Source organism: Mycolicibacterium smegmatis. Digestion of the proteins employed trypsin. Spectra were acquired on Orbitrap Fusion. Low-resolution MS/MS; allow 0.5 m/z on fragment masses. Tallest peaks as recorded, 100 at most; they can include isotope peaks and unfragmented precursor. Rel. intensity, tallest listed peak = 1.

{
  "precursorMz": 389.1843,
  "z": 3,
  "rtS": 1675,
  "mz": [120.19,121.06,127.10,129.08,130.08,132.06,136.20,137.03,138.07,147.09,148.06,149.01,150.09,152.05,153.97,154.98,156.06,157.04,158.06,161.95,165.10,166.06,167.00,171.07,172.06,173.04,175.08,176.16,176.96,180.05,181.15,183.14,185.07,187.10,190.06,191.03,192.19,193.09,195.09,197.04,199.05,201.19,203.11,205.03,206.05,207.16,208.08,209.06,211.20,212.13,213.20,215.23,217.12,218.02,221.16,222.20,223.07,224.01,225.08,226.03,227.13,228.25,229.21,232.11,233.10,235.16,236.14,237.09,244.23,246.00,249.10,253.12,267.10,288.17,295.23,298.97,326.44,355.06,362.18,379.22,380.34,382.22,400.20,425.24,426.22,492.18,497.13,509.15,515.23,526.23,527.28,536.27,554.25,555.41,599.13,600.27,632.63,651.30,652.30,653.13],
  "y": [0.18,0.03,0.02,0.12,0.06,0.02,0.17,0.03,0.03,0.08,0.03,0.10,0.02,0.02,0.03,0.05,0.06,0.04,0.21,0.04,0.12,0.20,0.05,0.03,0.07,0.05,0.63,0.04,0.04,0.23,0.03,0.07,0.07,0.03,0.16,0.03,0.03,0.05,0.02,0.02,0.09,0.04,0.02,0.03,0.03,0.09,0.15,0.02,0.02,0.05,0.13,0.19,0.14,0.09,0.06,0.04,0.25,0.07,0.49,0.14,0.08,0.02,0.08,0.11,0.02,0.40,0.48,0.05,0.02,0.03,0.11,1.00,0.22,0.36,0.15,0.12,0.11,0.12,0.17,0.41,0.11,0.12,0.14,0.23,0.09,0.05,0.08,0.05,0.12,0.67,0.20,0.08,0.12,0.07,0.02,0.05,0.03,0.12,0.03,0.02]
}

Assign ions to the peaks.
120.19  imm(F)
158.06  y1-NH3
175.08  y1
225.08  a2
235.16  b2-H2O
249.10  b4-H2O 2+
253.12  b2
288.17  y2
326.44  y5 2+
400.20  b3
425.24  y3
426.22  y3 13C
515.23  b4
526.23  y8 2+
554.25  y4
651.30  y5
652.30  y5 13C

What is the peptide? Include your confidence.
DHFDPEHLR
Posterior probability: 99%

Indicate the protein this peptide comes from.
Putative Rieske 2Fe-2S iron-sulfur protein MSMEG_6410/MSMEI_6242 (MSMEG_6410, A0R635), residues 62 to 70.